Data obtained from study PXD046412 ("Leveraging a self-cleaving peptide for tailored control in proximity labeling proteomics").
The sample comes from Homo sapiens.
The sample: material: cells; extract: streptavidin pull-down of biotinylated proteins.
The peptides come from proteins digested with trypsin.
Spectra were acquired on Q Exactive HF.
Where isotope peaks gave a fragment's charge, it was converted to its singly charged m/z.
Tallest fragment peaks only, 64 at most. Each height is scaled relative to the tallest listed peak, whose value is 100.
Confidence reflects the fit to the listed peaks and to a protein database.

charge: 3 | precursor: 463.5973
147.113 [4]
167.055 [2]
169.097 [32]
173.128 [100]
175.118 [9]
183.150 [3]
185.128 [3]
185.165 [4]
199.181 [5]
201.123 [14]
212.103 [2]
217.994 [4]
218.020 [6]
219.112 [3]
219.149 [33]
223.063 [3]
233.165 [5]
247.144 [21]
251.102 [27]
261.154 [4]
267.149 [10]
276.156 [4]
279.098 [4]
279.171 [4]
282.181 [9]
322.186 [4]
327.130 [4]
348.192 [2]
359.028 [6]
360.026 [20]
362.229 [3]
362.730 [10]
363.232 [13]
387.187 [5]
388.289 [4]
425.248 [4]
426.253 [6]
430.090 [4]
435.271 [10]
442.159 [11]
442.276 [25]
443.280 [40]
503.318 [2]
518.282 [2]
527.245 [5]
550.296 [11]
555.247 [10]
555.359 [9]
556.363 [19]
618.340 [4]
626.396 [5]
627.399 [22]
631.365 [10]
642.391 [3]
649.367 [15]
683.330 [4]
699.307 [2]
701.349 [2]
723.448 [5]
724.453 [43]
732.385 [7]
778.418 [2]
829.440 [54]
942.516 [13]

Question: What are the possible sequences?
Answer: SIFVLPNDDLKK (99%)

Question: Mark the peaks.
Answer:
* 147.11 = y1
* 173.13 = a2
* 201.12 = b2
* 327.13 = int PND
* 348.19 = b3
* 388.29 = y3
* 442.16 = int PNDD
* 503.32 = y4
* 618.34 = y5
* 683.33 = int PNDDLK
* 732.39 = y6
* 829.44 = y7
* 942.52 = y8